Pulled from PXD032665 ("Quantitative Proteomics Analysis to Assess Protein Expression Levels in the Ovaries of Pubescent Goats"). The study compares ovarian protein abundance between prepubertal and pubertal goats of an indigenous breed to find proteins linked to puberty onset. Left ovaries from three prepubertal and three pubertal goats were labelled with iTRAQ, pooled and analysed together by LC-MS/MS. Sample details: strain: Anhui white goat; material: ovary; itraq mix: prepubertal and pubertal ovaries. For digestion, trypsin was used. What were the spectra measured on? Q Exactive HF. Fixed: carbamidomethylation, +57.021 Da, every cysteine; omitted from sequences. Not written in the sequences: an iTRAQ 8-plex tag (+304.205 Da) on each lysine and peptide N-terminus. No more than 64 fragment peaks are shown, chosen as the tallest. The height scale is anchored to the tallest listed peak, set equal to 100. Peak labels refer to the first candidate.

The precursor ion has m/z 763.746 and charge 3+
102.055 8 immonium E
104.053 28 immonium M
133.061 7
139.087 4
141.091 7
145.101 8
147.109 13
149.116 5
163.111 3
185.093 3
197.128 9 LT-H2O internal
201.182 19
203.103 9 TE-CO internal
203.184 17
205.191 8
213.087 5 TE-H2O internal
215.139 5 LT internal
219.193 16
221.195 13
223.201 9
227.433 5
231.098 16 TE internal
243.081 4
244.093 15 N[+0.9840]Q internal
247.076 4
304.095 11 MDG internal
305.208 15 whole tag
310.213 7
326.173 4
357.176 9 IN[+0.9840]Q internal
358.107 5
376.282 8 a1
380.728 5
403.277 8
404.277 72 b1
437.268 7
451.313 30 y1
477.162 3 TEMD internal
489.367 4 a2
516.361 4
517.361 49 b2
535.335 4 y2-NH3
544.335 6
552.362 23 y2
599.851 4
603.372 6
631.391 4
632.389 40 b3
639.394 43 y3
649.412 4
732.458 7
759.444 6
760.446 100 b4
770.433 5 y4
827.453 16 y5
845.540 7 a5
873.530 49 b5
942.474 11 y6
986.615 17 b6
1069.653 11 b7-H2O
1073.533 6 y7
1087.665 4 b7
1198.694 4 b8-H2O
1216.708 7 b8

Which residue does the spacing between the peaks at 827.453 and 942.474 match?
That is a gap of 115.021, so it matches aspartate (D) (residue mass 115.027).

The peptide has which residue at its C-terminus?
That is lysine (K).

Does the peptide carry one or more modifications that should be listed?
The answer is yes: deamidation on N3.

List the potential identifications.
VIN[+0.9840]QILTEMDGMSTK
Certainty: 99%

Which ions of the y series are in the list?
y1, y2, y3, y4, y5, y6 and y7.

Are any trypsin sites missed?
No site was missed.